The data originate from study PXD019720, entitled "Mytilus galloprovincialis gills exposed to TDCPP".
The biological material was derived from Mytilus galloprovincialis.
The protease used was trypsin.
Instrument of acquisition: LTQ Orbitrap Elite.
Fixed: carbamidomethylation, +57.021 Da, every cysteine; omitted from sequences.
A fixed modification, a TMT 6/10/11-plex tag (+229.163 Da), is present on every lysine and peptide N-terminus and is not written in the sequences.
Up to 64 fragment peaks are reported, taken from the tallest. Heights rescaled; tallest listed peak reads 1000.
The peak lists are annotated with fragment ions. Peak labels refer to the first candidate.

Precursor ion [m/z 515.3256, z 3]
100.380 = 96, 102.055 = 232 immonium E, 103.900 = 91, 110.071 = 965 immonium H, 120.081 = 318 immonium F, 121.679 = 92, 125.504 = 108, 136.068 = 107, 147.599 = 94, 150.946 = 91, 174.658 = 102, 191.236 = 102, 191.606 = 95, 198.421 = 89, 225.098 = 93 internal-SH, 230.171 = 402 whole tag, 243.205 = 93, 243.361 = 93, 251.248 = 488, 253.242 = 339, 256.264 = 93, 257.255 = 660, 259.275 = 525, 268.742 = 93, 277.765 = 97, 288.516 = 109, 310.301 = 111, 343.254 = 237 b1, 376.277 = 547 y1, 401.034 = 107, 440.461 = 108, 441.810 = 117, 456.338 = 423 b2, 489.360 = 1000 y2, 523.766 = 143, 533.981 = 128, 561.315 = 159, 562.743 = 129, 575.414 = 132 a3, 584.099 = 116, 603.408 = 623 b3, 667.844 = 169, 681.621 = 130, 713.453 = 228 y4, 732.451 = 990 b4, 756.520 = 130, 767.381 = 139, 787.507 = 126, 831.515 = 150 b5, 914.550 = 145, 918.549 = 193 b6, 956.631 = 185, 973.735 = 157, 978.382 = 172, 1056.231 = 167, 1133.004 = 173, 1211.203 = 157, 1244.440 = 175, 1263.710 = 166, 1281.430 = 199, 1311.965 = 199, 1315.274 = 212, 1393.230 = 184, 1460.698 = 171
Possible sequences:
#1 LLFEVSHLK (0.99)
Modifications: only the fixed ones; Formula: C68[13C]8H124N14[15N]2O17; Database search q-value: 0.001; Protein match: Dynein heavy chain, axonemal (MGAL_10B014589, A0A8B6CLV8); Order taken from the database: none